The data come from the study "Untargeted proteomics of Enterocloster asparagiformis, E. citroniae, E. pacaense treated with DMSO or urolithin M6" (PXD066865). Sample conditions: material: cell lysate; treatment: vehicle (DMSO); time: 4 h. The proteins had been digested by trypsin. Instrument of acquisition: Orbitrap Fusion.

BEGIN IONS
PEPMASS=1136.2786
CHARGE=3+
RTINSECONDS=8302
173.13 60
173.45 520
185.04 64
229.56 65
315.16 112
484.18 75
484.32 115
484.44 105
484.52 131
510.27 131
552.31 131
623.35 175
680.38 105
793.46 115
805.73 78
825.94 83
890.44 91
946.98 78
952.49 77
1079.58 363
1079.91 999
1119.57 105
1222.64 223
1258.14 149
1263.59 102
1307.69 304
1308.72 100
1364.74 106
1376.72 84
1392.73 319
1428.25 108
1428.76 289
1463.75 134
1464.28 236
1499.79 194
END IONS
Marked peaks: 1119.57 y9, 1376.72 y12 +ASV, 1222.64 y22++, 1258.14 y23++ +A, 1307.69 y24++ +V, 1392.73 y26++ +GI, 1428.25 y27++ +A, 1079.58 y32+++, 552.31 b7, 623.35 b8 +A, 680.38 b9 +G, 793.46 b10 +I, 315.16 ADK internal, 1079.91 y32+++ isotope
Top hit: GIPAAAAAGIVAGNADKQLEVIASVTKEEQESIR 60%
Measured neutral mass: 3405.814 Da